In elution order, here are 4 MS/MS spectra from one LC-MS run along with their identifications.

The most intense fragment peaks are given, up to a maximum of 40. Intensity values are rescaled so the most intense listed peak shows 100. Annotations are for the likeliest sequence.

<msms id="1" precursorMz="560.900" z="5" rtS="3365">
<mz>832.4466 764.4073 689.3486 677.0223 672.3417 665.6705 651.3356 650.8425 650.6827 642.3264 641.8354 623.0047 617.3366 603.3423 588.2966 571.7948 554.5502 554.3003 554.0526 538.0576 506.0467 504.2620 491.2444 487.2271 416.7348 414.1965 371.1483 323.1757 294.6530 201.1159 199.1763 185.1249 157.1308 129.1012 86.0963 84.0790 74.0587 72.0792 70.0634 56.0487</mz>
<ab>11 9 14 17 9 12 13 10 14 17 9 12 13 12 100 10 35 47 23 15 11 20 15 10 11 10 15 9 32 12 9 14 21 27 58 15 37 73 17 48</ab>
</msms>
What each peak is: 74.0587 = y1++; 491.2444 = y5; 588.2966 = y6; 294.6530 = y6++; 689.3486 = y7; 185.1249 = b2; 414.1965 = b4; 571.7948 = b10++; 650.8425 = b12++; 129.1012 = y1-H2O; 641.8354 = b12-H2O++; 642.3264 = b12-NH3++; 157.1308 = a2; 70.0634 = P immonium; 72.0792 = V immonium; 84.0790 = K-NH3 immonium; 86.0963 = L/I immonium
Suggested sequence: ALNDHHVLLEGTLLKPNM[Oxidation]VTPGSEAK [good]
Cleavages seen: 8 of 25 | Precursor neutral mass: 2799.464 Da | Order not shown by the fragments: A1-L2, N3-D4, H5-E10, G11-T12, L13-V19, G22-A25

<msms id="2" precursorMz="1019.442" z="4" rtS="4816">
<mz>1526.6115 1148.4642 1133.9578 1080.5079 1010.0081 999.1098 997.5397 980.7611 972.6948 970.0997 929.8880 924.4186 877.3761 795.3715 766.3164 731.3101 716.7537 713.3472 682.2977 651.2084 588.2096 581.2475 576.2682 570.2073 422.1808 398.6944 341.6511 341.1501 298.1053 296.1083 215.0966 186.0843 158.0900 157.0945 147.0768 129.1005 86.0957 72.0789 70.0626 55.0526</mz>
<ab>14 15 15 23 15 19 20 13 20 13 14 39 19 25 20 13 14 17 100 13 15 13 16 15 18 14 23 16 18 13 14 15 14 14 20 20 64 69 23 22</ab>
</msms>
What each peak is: 422.1808 = y3; 682.2977 = y5; 341.6511 = y5++; 795.3715 = y6; 924.4186 = y7; 1080.5079 = y9; 576.2682 = y10++; 766.3164 = b13++; 929.8880 = b16++; 1526.6115 = b27++; 158.0900 = y1-NH3; 129.1005 = int(GV-CO); 157.0945 = int(GV); 186.0843 = int(NA); 651.2084 = int(PDDC[Carbamidomethyl]Y); 70.0626 = P immonium; 72.0789 = V immonium; 86.0957 = L/I immonium
Suggested sequence: LIC[Carbamidomethyl]EDGTEHEFEAPDDC[Carbamidomethyl]YILDSAENAGVELPYSC[Carbamidomethyl]R [good]
Cleavages seen: 9 of 34 | Precursor neutral mass: 4073.739 Da | Order not shown by the fragments: L1-A13, P14-D16, C17-N25, P31-Y32, S33-R35

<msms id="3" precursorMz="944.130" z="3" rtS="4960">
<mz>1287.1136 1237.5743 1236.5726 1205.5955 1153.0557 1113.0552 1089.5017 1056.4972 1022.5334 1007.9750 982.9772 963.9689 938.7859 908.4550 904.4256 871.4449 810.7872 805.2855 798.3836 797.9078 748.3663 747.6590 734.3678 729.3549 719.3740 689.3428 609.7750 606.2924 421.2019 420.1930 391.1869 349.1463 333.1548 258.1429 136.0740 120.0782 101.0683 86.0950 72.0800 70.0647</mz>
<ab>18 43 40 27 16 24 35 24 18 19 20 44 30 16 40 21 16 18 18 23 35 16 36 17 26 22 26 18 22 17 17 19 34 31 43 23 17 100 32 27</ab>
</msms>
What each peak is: 689.3428 = y6; 904.4256 = y9; 1089.5017 = y11; 1236.5726 = y12; 982.9772 = y18++; 1056.4972 = y19++; 1113.0552 = y20++; 1205.5955 = y22++; 1287.1136 = y23++; 258.1429 = b3; 421.2019 = b4; 606.2924 = b6; 719.3740 = b7; 1022.5334 = b9; 748.3663 = b13++; 797.9078 = b14++; 871.4449 = b15++; 963.9689 = b17++; 609.7750 = y12-H2O++; 333.1548 = int(FGQ); 70.0647 = P immonium; 72.0800 = V immonium; 86.0950 = L/I immonium; 120.0782 = F immonium; 136.0740 = Y immonium; 1237.5743 = y12 iso1
Suggested sequence: SGLYGQIFRPDNFVFGQSGAGNNWAK [good]
Cleavages seen: 11 of 25 | Precursor neutral mass: 2829.368 Da | Order not shown by the fragments: S1-L3, G5-Q6, P10-F13, G16-Q17, S18-A20, G21-K26

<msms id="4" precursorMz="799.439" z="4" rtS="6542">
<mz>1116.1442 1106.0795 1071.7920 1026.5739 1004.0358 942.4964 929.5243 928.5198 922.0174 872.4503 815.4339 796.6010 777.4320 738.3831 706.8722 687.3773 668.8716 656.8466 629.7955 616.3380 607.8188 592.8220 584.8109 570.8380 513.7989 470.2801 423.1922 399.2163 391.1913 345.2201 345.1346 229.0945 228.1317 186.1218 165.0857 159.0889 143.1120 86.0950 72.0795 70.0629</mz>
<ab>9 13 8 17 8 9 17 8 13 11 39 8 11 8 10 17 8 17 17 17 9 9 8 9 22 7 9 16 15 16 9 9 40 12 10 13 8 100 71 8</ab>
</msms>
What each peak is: 345.2201 = y3; 616.3380 = y6; 687.3773 = y7; 815.4339 = y8; 928.5198 = y9; 228.1317 = b2; 391.1913 = b3; 872.4503 = b8; 399.2163 = y8-H2O++; 668.8716 = y13-H2O++; 70.0629 = P immonium; 72.0795 = V immonium; 86.0950 = L/I immonium
Suggested sequence: LNYPGLDVIGGNVVTISQAQNLIQAGVDGLR [good]
Cleavages seen: 8 of 30 | Precursor neutral mass: 3193.727 Da | Order not shown by the fragments: L1-N2, P4-V8, I9-L22, G26-D28, G29-R31

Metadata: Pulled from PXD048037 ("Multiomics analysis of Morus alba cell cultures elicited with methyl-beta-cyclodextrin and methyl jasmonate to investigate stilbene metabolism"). Sampled organism(s): Morus alba. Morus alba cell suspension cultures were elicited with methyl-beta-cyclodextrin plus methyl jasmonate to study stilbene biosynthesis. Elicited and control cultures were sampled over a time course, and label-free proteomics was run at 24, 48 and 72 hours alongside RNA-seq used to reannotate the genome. Recorded for this sample: material: suspension culture cells; extract: total protein, phenol extraction, tryptic digest. Enzyme used for proteolysis: trypsin. MS2 spectra: CID, acquired on 6550 iFunnel Q-TOF LC/MS.